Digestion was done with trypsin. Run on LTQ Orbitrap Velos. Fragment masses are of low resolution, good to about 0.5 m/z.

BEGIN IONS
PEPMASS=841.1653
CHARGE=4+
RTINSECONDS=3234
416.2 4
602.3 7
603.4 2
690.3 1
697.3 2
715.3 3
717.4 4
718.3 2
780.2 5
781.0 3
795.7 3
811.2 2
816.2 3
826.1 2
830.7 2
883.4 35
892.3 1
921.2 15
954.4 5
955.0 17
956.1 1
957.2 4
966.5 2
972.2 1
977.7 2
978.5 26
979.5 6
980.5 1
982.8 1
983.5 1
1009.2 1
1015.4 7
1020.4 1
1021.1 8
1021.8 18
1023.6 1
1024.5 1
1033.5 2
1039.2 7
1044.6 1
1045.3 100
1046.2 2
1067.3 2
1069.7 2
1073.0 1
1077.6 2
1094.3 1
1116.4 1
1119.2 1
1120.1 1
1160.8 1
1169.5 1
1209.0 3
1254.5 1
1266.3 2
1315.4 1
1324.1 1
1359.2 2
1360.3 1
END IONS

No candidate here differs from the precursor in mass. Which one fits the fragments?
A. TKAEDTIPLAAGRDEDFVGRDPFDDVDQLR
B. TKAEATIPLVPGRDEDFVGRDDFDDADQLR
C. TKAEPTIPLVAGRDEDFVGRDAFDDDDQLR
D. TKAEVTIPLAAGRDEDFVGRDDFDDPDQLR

TKAEATIPLVPGRDEDFVGRDDFDDADQLR, listed as B.

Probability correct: 99%
Fragment ions: 416.2 (y3); 715.3 (b7); 717.4 (y6); 718.3 (y6 M+1); 780.2 (y20³⁺); 883.4 (y23³⁺); 957.2 (y16²⁺); 978.5 (y26³⁺); 1045.3 (y28³⁺)